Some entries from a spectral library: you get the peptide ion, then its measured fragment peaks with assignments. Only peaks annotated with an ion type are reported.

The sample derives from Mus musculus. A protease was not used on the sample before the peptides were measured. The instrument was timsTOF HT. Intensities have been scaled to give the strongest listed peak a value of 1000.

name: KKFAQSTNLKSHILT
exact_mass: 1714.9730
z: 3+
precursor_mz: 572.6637
ions:
  257.195: 151  # b2
  453.242: 108  # b8^2+
  466.279: 89  # int. LKSH
  504.802: 115  # y9-H2O^2+
  566.989: 87  # precursor-NH3^3+
  617.352: 107  # b11^2+
  656.872: 145  # y12^2+
  677.366: 141  # b12-NH3^2+
  685.881: 667  # b12^2+
  686.386: 1000  # b12^2+ 13C
  733.909: 131  # b13-NH3^2+
  742.430: 246  # b13^2+
  742.927: 295  # b13^2+ 13C
  794.450: 113  # y14^2+
ID confidence: near certain

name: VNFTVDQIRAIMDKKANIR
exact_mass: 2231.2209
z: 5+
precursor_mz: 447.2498
ions:
  365.240: 130  # y6^2+
  402.249: 187  # y3
  473.283: 1000  # y4
  519.639: 197  # y13^3+
  557.980: 522  # y14^3+
  591.005: 180  # y15^3+
  601.372: 160  # y5
  673.710: 140  # y17^3+
  836.471: 352  # y14^2+
  975.548: 144  # y8
ID confidence: near certain